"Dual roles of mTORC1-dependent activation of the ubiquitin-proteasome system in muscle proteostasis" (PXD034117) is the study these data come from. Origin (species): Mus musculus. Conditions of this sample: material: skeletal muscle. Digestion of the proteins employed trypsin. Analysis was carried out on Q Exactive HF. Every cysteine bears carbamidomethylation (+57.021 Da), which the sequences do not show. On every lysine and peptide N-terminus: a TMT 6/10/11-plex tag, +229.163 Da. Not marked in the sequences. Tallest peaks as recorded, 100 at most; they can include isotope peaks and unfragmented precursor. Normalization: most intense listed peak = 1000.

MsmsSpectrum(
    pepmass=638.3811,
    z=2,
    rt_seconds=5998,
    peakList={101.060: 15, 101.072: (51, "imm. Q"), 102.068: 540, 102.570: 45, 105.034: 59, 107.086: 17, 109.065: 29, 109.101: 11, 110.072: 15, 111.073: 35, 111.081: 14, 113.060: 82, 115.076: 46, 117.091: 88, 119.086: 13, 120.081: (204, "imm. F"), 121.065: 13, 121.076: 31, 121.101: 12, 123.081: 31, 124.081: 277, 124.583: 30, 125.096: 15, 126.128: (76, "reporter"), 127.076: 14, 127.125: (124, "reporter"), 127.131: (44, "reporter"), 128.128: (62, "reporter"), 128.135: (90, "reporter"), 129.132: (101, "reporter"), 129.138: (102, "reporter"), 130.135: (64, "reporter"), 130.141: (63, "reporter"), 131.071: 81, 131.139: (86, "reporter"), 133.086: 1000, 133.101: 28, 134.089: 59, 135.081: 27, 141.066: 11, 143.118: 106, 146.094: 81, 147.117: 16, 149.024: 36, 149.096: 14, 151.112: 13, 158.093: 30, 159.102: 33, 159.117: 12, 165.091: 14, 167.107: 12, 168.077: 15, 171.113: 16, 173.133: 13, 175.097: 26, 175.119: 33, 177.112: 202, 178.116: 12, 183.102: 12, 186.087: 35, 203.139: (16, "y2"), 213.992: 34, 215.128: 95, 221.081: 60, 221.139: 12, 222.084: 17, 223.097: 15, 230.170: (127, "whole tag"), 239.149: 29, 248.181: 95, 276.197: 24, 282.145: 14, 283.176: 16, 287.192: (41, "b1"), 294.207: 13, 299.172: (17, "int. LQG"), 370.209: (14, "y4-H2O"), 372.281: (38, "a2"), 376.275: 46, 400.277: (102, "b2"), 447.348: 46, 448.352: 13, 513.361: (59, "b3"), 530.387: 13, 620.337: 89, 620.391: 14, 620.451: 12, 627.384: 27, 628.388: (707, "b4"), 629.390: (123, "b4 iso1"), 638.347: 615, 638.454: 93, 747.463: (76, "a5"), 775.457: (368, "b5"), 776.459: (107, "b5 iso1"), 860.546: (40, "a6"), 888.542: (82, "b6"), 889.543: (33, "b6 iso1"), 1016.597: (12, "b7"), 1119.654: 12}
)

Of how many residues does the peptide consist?
10 residues long.

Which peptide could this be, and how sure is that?
GLLDFLQGLA 99%

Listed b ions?
b1, b2, b3, b4, b5, b6 and b7.